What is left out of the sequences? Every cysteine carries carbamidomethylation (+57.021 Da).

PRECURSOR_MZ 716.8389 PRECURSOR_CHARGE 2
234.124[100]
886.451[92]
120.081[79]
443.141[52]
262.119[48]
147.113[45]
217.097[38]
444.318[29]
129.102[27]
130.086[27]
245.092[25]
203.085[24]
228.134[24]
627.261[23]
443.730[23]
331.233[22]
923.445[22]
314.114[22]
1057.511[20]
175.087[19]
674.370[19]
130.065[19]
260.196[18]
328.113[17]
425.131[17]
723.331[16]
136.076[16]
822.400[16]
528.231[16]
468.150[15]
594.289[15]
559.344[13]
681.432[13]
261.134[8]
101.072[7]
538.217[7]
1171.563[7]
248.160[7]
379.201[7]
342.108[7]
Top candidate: NFNGNPDDDLALK
Confidence in the match: secure, 99%
Close rivals: none found
Modified residues: none
Elemental formula: C61H93N17O23
Precursor mass error: +0.2 ppm
Share of listed intensity explained: 67%
Cleavages seen: 9 of 12
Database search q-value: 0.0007
Species: Mus musculus
Cleavage: one end was not made by the enzyme
Order taken from the database: N1-F2, G4-N5, P6-D7
Peak labels:
234.124[100] a2
886.451[92] y8
120.081[79] immonium F
443.141[52] internal PDDD
262.119[48] b2
147.113[45] y1
217.097[38] ?
444.318[29] y4
129.102[27] y1-H2O
130.086[27] y1-NH3
245.092[25] b2-NH3
203.085[24] ?
228.134[24] ?
627.261[23] internal PDDDLA
443.730[23] y8++
331.233[22] y3
923.445[22] ?
314.114[22] ?
1057.511[20] y10
175.087[19] ?
674.370[19] y6
130.065[19] ?
260.196[18] y2
328.113[17] internal PDD
425.131[17] ?
723.331[16] ?
136.076[16] ?
822.400[16] ?
528.231[16] ?
468.150[15] ?
594.289[15] ?
559.344[13] y5
681.432[13] ?
261.134[8] ?
101.072[7] ?
538.217[7] ?
1171.563[7] y11
248.160[7] ?
379.201[7] ?
342.108[7] ?

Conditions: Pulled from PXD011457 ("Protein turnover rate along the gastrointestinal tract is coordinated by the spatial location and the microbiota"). The sample under study is from Mus musculus. Recorded for this sample: treatment: germ-free. Enzyme used for proteolysis: trypsin. Fragmentation | HCD.